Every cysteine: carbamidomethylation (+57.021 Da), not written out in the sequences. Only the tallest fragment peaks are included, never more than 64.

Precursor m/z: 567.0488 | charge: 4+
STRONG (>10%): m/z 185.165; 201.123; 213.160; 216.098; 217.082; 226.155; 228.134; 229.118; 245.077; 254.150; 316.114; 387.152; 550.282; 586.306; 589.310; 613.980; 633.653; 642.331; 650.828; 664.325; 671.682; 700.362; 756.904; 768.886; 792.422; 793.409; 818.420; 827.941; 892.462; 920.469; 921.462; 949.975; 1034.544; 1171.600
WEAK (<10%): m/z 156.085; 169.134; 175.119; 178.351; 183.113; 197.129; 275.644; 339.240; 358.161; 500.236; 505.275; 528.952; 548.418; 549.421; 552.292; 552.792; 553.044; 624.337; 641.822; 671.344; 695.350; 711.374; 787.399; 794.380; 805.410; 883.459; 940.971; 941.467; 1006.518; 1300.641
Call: GPVIDEAALVEHLKENPMFR - 99%
PTMs: none | Molecular formula: C101H161N27O30S | Cleavages seen: 15 of 19 | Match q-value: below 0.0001 | Precursor neutral mass: 2264.166 Da | Order taken from the database: P2-V3, K14-E15, P17-F19
Peaks accounted for: int PV-28 (169.134), y1 (175.119), int VI-28 (185.165), int PV (197.129), int ID-28 (201.123), int VI (213.160), int DE-28 (217.082), a3 (226.155), int ID (229.118), int DE (245.077), b3 (254.150), y4^2+ (275.644), int DEA (316.114), int IDE (358.161), int DEAA (387.152), y4 (550.282), y14^3+ (552.292), y19^4+ (552.792), y19^4+ isotope (553.044), y9^2+ (586.306), y16^3+ (633.653), y10-18^2+ (641.822), y10^2+ (650.828), y5 (664.325), y17^3+ (671.344), y17^3+ isotope (671.682), y11^2+ (700.362), y12^2+ (756.904), y13^2+ (792.422), y14^2+ (827.941), y15-18^2+ (883.459), y15^2+ (892.462), y7 (921.462), y16-18^2+ (940.971), y16-17^2+ (941.467), y16^2+ (949.975), y17^2+ (1006.518), y8 (1034.544), y9 (1171.600), y10 (1300.641)

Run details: organism=Arabidopsis thaliana. The sample: material: whole seedlings; time: 11 days old. Cleavage enzyme: trypsin. How were the spectra acquired? On Orbitrap Fusion Lumos, using HCD.